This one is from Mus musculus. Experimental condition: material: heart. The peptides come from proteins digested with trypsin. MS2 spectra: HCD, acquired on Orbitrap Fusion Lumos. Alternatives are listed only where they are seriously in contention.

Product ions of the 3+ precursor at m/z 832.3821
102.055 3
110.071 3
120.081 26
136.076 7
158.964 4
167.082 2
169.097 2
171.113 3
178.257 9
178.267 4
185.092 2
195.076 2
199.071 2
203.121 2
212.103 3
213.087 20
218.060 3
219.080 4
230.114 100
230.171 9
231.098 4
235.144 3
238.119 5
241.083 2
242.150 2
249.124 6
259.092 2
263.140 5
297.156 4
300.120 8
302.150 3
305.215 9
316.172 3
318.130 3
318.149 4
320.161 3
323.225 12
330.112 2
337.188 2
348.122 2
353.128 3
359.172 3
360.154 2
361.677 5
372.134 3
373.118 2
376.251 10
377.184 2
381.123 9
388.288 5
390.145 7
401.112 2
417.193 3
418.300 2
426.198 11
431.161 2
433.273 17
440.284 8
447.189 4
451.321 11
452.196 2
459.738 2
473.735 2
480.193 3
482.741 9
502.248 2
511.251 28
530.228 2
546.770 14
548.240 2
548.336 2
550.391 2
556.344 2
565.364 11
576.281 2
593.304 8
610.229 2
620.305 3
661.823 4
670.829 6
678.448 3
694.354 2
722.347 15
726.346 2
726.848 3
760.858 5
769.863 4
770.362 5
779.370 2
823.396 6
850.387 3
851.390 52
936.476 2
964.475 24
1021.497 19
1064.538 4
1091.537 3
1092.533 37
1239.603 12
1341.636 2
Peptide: [TMTpro]-QC[Carbamidomethyl]EELGAFTESMVVYGC[Carbamidomethyl]PN
Estimated confidence: confident
Alternatives: none found
Modifications: a TMTpro tag on the N-terminus, carbamidomethylation on C2 and carbamidomethylation on C17
Chemical formula: C100[13C]7H164N24[15N]2O36S3
Calculated mass: 2494.1139 Da
Matched intensity: 64%
Bond coverage: 11 of 18
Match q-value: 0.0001
Source protein: Complement C3 (C3, P01027)
Residues: 1645-1663
Protein's organism: Mus musculus
Order not shown by the fragments: T9-V14, Y15-G16, P18-N19
Assignments: 102.06 is imm. E | 120.08 is imm. F | 136.08 is imm. Y | 171.11 is int(LG) | 212.10 is y2-H2O+ | 213.09 is y2-NH3+ | 218.06 is int(GC[Carbamidomethyl]) | 219.08 is int(SM) | 230.11 is y2+ | 231.10 is int(TE) | 235.14 is int(VY-CO) | 241.08 is int(EE-H2O) | 242.15 is int(LGA) | 249.12 is int(FT) | 259.09 is int(EE) | 263.14 is int(VY) | 300.12 is int(TES-H2O) | 302.15 is int(AFT-H2O) | 305.22 is cleaved tag | 318.13 is int(TES) | 318.15 is int(SMV) | 320.16 is int(AFT) | 330.11 is int(ESM-H2O) | 348.12 is int(ESM) | 372.13 is y3-H2O+ | 373.12 is y3-NH3+ | 377.18 is int(GAFT) | 381.12 is int(YGC[Carbamidomethyl]) | 390.15 is y3+ | 433.27 is b1+ | 447.19 is int(ESMV) | 480.19 is int(VYGC[Carbamidomethyl]) | 576.28 is b2-NH3+ | 593.30 is b2+ | 610.23 is y5+ | 694.35 is a3+ | 722.35 is b3+ | 823.40 is a4+ | 851.39 is b4+ | 936.48 is a5+ | 964.48 is b5+ | 1021.50 is b6+ | 1064.54 is a7+ | 1092.53 is b7+ | 1239.60 is b8+